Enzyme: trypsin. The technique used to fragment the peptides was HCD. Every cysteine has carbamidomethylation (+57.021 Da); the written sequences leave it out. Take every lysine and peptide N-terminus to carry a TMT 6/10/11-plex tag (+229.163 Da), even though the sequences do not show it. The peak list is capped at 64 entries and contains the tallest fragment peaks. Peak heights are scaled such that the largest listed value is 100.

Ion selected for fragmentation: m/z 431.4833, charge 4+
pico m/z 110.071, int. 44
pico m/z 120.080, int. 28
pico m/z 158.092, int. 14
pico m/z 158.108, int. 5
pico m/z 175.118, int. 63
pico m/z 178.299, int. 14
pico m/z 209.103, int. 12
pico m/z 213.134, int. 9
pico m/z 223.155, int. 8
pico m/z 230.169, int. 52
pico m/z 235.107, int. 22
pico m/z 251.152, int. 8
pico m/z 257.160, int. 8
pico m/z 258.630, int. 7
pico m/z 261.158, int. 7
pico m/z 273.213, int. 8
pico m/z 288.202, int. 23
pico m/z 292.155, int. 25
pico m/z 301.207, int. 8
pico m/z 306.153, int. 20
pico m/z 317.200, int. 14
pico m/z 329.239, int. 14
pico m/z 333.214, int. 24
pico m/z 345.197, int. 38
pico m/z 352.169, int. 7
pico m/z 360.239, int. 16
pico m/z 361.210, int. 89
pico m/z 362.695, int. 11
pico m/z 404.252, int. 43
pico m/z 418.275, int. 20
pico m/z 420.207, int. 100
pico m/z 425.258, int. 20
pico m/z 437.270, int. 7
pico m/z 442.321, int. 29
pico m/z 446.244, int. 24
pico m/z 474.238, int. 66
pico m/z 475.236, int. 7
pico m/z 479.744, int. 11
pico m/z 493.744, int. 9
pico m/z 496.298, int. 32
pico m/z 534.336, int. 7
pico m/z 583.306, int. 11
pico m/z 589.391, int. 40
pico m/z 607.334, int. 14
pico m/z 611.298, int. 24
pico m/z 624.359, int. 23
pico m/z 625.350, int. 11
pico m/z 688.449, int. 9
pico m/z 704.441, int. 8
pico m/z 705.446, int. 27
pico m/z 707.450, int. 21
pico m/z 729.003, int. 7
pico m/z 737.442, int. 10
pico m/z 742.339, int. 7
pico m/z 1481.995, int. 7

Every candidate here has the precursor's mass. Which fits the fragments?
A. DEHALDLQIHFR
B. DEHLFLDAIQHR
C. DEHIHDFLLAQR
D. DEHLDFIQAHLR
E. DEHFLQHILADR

The answer is D, DEHLDFIQAHLR.

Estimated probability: 0.99
Matched peaks:
- 110.071: Imm-H
- 120.080: Imm-F
- 158.092: y1-NH3
- 175.118: y1
- 209.103: int. AH
- 213.134: y3 2+
- 223.155: int. HL-CO
- 230.169: tag ion
- 251.152: int. HL
- 261.158: int. FI
- 288.202: y2
- 306.153: b3 2+
- 317.200: a1
- 345.197: b1
- 362.695: b4 2+
- 420.207: b5 2+
- 425.258: y3
- 446.244: a2
- 474.238: b2
- 493.744: b6 2+
- 496.298: y4
- 583.306: a3
- 607.334: y5-NH3
- 611.298: b3
- 624.359: y5
- 625.350: y10 2+
- 737.442: y6